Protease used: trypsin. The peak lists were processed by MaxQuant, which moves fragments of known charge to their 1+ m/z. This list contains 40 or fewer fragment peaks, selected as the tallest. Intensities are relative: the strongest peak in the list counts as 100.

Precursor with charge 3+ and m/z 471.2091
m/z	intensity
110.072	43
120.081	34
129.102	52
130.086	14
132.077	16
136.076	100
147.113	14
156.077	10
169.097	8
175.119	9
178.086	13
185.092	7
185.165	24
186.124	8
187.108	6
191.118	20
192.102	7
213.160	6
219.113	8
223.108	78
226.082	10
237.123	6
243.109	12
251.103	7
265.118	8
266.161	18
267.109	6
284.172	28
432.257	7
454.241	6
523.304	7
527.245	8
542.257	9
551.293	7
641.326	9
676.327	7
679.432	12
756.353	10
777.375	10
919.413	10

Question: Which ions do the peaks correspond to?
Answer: 147.113 y1 +K; 284.172 y2 +H; 542.257 y4 +EE; 641.326 y5 +V; 756.353 y6 +D; 919.413 y7 +Y; 251.103 b2 +SY; 129.102 y1-H2O; 130.086 y1-NH3; 266.161 y2-H2O; 223.108 a2; 243.109 internal-NQ; 267.109 internal-EH; 110.072 H immonium; 136.076 Y immonium

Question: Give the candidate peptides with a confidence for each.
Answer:
#1 SYNQYDVEEHK, probability 99%

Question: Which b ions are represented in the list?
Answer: b2.

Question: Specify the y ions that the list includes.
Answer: y1, y2, y4, y5, y6 and y7.

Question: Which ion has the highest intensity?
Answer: Identity of m/z 136.076: Y immonium - the immonium ion of tyrosine.

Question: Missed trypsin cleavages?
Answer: Count: 0.